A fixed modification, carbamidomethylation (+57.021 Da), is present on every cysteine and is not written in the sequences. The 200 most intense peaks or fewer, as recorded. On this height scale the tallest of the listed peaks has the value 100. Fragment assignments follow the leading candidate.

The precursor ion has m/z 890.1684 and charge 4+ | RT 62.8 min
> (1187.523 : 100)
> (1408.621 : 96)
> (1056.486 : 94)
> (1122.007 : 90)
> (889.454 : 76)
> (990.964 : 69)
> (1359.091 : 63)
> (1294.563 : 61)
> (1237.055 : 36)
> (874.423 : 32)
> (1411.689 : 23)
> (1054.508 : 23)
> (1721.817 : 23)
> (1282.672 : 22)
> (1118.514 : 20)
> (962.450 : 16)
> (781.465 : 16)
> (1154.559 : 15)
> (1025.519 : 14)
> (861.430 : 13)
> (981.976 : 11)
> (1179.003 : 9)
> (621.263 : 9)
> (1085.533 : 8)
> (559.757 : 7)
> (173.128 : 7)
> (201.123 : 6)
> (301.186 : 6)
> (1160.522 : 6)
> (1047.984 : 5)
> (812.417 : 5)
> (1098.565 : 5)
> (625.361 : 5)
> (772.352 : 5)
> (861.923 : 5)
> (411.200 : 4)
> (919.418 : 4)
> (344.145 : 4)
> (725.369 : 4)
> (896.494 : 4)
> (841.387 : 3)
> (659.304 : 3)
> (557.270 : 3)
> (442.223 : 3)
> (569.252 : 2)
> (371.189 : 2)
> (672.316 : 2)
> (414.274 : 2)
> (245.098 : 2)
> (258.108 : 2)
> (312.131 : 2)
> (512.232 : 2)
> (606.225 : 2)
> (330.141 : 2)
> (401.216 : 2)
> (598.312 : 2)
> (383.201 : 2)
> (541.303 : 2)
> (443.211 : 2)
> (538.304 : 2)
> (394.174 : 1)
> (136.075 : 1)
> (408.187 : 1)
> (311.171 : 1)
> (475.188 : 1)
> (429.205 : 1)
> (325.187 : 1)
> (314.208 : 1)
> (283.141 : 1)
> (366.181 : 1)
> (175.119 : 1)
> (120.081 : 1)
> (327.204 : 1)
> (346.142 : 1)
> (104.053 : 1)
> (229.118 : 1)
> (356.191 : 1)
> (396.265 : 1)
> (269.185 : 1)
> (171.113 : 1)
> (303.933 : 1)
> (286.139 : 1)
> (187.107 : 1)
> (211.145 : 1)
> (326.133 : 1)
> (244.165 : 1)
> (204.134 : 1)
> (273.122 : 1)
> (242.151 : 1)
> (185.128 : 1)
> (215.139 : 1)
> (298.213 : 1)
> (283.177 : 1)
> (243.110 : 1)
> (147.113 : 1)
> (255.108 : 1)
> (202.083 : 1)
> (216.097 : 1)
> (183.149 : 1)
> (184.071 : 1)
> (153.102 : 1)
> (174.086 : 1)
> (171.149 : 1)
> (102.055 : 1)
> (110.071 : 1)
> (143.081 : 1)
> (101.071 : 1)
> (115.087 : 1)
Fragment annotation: 102.055 Imm-E, 104.053 Imm-M, 120.081 Imm-F, 136.075 Imm-Y, 147.113 y1, 171.113 IG internal, 173.128 a2, 174.086 NS-CO internal, 183.149 LP-CO internal, 184.071 NS-H2O internal, 187.107 y2-NH3, 201.123 b2, 202.083 NS internal, 204.134 y2, 211.145 LP internal, 229.118 VE internal, 242.151 IGA internal, 243.110 GAN internal, 283.177 y3-H2O, 301.186 y3, 314.208 b3, 325.187 PNL internal, 326.133 VED-H2O internal, 330.141 GANS internal, 344.145 VED internal, 346.142 DVM internal, 356.191 IGAN internal, 414.274 y4, 443.211 VVED internal, 538.304 b6-H2O, 625.361 y6, 725.369 b8-NH3, 781.465 y7, 861.430 y14++, 896.494 y8, 962.450 y16++, 981.976 y17-H2O++, 990.964 y17++, 1025.519 y9, 1047.984 y18-NH3++, 1056.486 y18++, 1085.533 b11, 1122.007 y19++, 1154.559 y10, 1179.003 y20-NH3++, 1187.523 y20++, 1237.055 y21++, 1282.672 y11, 1294.563 y22++, 1359.091 y23++, 1408.621 y24++, 1411.689 y12, 1721.817 b17
Top hit: SLIGANSVVEDVMMMGSDFYEKEEDRPNLPGK - almost certain, 99%
Modifications: none
Theoretical neutral mass: 3556.6524 Da
Error: -2.2 ppm
Matched intensity: 77%
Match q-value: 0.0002
Protein match: glucose-1-phosphate adenylyltransferase (PPAR00522_LOCUS19355, A0A7S0VIW4)
Residues: 159-190
Measured neutral mass: 3556.644 Da
Order not fixed by the main ion series: S1-L2, G4-V8, F19-Y20, P27-N28

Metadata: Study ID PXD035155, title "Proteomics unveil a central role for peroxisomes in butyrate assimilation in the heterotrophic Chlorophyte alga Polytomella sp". In terms of species, the sample is from Polytomella sp. SAG 198.80. Sample conditions: strain: SAG 198.80; material: cells; medium: HBP medium with butyrate (1 gC/L); time: exponential growth phase. The peptides come from proteins digested with trypsin. The instrument was Q Exactive HF.